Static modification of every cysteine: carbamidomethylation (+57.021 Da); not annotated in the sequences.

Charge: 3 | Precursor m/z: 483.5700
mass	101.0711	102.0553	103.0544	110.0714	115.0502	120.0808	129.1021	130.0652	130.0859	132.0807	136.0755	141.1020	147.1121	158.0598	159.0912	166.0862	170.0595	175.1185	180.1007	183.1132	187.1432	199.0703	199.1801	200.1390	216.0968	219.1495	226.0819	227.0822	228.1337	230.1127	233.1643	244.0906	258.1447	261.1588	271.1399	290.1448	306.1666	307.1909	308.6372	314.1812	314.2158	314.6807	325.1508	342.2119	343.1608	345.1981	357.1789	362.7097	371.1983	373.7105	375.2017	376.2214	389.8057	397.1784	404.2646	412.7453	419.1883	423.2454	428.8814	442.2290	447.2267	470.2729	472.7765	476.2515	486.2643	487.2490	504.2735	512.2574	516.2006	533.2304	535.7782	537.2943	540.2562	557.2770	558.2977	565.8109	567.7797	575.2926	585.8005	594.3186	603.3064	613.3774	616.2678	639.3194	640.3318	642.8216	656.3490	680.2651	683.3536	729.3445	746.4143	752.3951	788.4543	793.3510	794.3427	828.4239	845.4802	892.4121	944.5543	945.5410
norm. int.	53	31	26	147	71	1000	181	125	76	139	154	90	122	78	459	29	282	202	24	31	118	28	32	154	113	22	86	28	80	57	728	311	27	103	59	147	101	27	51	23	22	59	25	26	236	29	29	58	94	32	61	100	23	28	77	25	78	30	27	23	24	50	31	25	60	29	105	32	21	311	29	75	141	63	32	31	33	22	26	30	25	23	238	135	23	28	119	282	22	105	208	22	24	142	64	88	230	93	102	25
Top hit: WGAK[GG]VIM[Oxidation]NEDR
Certainty: near certain, 99%
Close rivals: none close
Calculated monoisotopic mass: 1447.6878 Da | Error: +0.3 ppm | Explained intensity: 28% | Cleavages seen: 9 of 10 | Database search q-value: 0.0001 | Measured neutral mass: 1447.688 Da | Order not shown by the fragments: W1-G2
Annotated peaks: 175.1185 = y(1) +R; 290.1448 = y(2) +D; 419.1883 = y(3) +E; 533.2304 = y(4) +N; 680.2651 = y(5) +M[Oxidation]; 793.3510 = y(6) +I; 397.1784 = y(6)^2+; 892.4121 = y(7) +V; 567.7797 = y(8)^2+ +K[GG]; 603.3064 = y(9)^2+ +A; 557.2770 = b(4); 656.3490 = b(5) +V; 516.2006 = y(4)-NH3; 616.2678 = y(5)-CH4SO; 828.4239 = y(7)-CH4SO; 535.7782 = y(8)-CH4SO^2+; 540.2562 = b(4)-NH3; 639.3194 = b(5)-NH3; 470.2729 = GAK[GG]V internal; 102.0553 = imm(E); 159.0912 = imm(W)

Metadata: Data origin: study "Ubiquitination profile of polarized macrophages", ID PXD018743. The analysed material came from Mus musculus. Urea lysis, DTT reduction, iodoacetamide alkylation, trypsin digestion, C18 desalting, K-ε-GG antibody enrichment (PTMScan); nanoLC on 30 cm C18 column, Q Exactive Plus data-dependent top 10, positive mode. Experimental condition: material: macrophages; treatment: interleukin-4; extract: K-ε-GG ubiquitin remnant peptide enrichment. The protease used was trypsin. The technique used to fragment the peptides was HCD.